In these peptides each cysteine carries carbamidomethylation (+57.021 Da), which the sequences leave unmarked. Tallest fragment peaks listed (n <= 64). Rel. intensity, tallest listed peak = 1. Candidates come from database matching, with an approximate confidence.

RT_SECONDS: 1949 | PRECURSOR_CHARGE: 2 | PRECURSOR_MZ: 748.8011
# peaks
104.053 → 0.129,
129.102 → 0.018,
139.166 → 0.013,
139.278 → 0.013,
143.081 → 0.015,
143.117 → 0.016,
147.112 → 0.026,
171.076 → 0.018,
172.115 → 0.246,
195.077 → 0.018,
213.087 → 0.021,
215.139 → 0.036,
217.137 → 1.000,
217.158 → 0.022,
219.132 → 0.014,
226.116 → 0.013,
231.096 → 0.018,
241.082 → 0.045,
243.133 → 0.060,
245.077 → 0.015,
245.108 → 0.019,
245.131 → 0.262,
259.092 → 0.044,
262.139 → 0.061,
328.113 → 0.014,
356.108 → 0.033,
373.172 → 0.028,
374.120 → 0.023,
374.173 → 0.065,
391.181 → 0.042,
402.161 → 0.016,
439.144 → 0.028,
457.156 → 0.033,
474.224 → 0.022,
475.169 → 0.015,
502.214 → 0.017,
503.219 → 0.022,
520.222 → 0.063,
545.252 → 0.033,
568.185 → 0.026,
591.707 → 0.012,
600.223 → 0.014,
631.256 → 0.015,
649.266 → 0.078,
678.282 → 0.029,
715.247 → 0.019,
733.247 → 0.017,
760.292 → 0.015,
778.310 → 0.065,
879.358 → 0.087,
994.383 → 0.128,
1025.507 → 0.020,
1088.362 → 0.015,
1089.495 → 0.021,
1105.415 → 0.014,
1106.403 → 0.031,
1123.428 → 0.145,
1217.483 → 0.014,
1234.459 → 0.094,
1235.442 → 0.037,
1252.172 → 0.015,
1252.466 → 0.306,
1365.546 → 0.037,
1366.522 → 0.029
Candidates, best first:
* MIEEDTEEEEDK | very high
Modified residues: none | Chemical formula: C59H93N13O30S | Theoretical neutral mass: 1495.5872 Da | Mass error: +0.3 ppm | Matched intensity: 79% | Cleavages seen: 11 of 11 | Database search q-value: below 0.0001 | Protein: Complexin-3 (Cplx3, Q8R1B5) | Protein positions: 108-119 | Stretches of unproven order: none
Ion assignments: 104.05 (imm M) | 129.10 (y1-H2O) | 147.11 (y1) | 213.09 (internal TE-H2O) | 215.14 (internal IE-CO) | 217.14 (a2) | 231.10 (internal TE) | 241.08 (internal EE-H2O) | 243.13 (internal IE) | 245.08 (internal ED) | 245.13 (b2) | 259.09 (internal EE) | 262.14 (y2) | 356.11 (internal EED-H2O) | 373.17 (y3-H2O) | 374.12 (internal EED) | 374.17 (b3) | 391.18 (y3) | 475.17 (internal EEDT) | 502.21 (y4-H2O) | 503.22 (b4) | 520.22 (y4) | 631.26 (y5-H2O) | 649.27 (y5) | 760.29 (y6-H2O) | 778.31 (y6) | 879.36 (y7) | 994.38 (y8) | 1105.42 (y9-H2O) | 1106.40 (b9) | 1123.43 (y9) | 1234.46 (y10-H2O) | 1252.47 (y10) | 1365.55 (y11)

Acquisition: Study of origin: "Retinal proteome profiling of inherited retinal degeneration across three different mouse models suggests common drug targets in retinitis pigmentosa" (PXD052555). The sample material stems from Mus musculus. Retinal proteomes of inherited retinal degeneration mouse models were compared with age- and sex-matched wild-type mice to find shared disease pathways and possible drug targets in retinitis pigmentosa. This set holds the rd10 cohort reared in darkness to postnatal day 28, then moved to cyclic light and sampled at postnatal day 38, with 6 rd10 and 6 wild-type retinas analysed by data-dependent acquisition. Sample conditions: material: retina; genotype: Pde6b rd10 homozygous; health: retinitis pigmentosa model; time: postnatal day 38; setting: dark rearing to postnatal day 28, then cyclic light rearing for 9 days; sex: female. Protease used: trypsin. Data were collected with HCD fragmentation on Q Exactive.